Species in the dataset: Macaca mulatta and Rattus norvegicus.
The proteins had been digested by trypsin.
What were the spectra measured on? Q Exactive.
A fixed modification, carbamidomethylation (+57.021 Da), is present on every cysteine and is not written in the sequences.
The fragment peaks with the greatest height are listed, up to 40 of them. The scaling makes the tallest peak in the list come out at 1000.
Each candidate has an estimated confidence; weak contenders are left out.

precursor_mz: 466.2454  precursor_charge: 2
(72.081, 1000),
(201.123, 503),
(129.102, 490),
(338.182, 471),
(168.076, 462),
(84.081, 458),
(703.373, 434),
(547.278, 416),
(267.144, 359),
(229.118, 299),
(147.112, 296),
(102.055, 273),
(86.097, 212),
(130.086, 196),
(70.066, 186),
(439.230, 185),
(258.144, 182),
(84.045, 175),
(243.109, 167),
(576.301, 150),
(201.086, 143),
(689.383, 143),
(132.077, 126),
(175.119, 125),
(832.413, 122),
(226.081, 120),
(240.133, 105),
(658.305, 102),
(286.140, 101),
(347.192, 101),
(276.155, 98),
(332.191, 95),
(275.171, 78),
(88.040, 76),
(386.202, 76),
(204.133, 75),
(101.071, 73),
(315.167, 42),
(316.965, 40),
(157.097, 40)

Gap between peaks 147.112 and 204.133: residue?
The observed gap, 57.021, agrees with the residue mass of glycine (G), 57.021.

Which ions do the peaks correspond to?
147.112 is y1 +K, 204.133 is y2 +G, 332.191 is y3 +Q, 547.278 is y5 +TN, 703.373 is y7 +GV, 832.413 is y8 +E, 229.118 is b2 +VE, 286.140 is b3 +G, 129.102 is y1-H2O, 130.086 is y1-NH3, 315.167 is y3-NH3, 201.123 is a2, 258.144 is a3, 157.097 is internal-GV, 243.109 is internal-NQ, 72.081 is Imm-V, 84.045 is Imm-E-H2O, 84.081 is Imm-K-NH3, 101.071 is Imm-Q, 102.055 is Imm-E

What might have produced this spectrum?
VEGVTNQGK
Confidence: very strong, 99%

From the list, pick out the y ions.
y1, y2, y3, y5, y7 and y8.

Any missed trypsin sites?
Zero.